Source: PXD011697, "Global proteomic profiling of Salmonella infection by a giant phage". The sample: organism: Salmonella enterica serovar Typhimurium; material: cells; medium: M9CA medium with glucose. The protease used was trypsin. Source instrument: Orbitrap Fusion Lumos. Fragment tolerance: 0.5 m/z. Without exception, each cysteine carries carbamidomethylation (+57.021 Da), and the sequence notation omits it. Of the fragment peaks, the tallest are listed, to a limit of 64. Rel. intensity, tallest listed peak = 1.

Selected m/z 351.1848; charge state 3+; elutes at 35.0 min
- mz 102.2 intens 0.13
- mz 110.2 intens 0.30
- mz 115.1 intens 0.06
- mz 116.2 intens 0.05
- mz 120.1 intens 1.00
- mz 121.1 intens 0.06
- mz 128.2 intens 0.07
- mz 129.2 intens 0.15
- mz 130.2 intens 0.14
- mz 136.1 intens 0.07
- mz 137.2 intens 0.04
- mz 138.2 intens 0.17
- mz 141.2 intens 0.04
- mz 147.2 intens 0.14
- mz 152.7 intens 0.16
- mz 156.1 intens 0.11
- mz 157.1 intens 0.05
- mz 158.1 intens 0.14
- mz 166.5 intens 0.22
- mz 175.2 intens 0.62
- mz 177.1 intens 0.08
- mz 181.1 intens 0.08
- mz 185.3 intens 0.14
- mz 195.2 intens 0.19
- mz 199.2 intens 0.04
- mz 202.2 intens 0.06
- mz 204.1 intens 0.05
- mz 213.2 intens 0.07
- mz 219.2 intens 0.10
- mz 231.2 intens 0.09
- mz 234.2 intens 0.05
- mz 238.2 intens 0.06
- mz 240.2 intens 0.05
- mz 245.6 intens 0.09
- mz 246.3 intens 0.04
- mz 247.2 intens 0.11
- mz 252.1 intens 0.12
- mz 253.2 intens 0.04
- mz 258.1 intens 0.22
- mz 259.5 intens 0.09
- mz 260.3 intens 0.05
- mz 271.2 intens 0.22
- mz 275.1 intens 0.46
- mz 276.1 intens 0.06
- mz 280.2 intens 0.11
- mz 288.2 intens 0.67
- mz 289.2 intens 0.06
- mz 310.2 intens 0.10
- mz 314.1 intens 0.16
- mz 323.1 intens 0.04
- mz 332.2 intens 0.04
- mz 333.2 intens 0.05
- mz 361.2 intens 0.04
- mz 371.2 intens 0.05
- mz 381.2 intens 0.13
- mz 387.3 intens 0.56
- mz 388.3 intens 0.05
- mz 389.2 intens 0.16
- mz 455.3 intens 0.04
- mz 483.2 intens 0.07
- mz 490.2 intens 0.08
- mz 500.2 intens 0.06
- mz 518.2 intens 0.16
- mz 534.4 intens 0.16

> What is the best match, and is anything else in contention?
* HHGGEFVLR (confidence 99%)

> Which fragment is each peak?
120.1 (imm(F)) | 288.2 (y2) | 175.2 (y1) | 387.3 (y3) | 275.1 (b2) | 271.2 (y2-NH3) | 195.2 (b4^2) | 138.2 (b2^2) | 534.4 (y4) | 314.1 (b3-H2O) | 389.2 (b4) | 518.2 (b5) | 158.1 (y1-NH3) | 247.2 (a2) | 500.2 (b5-H2O) | 371.2 (b4-H2O) | 388.3 (y3 isotope) | 333.2 (b6^2)